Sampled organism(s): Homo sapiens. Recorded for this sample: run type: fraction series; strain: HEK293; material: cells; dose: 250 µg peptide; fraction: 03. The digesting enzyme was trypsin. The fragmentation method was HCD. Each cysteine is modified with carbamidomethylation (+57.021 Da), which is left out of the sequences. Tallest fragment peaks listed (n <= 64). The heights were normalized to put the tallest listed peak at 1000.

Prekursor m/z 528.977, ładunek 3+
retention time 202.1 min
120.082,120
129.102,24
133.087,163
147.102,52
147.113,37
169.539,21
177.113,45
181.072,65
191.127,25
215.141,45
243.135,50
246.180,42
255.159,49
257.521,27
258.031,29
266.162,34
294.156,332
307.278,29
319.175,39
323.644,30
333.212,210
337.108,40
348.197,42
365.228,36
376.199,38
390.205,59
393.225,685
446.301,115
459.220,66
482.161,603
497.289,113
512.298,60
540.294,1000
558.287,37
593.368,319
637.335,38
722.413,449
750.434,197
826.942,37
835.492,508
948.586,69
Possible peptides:
* [Carbamyl]-HLVFPLLEFLSVK | 0.99
PTMs: carbamylation on the N-terminus
Formula: C78H121N17O18
Theoretical neutral mass: 1583.9076 Da
Cleavages seen: 12 of 12
Protein match: Eukaryotic translation initiation factor 3 subunit E (EIF3E, P60228)
Precursor neutral mass: 1583.909 Da
Order not shown by the fragments: none
Peak annotations:
120.082,120 (immonium F)
129.102,24 (y1-H2O)
133.087,163 (unassigned)
147.102,52 (unassigned)
147.113,37 (y1)
169.539,21 (unassigned)
177.113,45 (unassigned)
181.072,65 (b1)
191.127,25 (unassigned)
215.141,45 (y4-NH3^2)
243.135,50 (int. LE)
246.180,42 (y2)
255.159,49 (unassigned)
257.521,27 (unassigned)
258.031,29 (unassigned)
266.162,34 (a2)
294.156,332 (b2)
307.278,29 (unassigned)
319.175,39 (b5^2)
323.644,30 (unassigned)
333.212,210 (y3)
337.108,40 (unassigned)
348.197,42 (unassigned)
365.228,36 (a3)
376.199,38 (unassigned)
390.205,59 (int. LEF)
393.225,685 (b3)
446.301,115 (y4)
459.220,66 (unassigned)
482.161,603 (unassigned)
497.289,113 (unassigned)
512.298,60 (a4)
540.294,1000 (b4)
558.287,37 (unassigned)
593.368,319 (y5)
637.335,38 (b5)
722.413,449 (y6)
750.434,197 (b6)
826.942,37 (unassigned)
835.492,508 (y7)
948.586,69 (y8)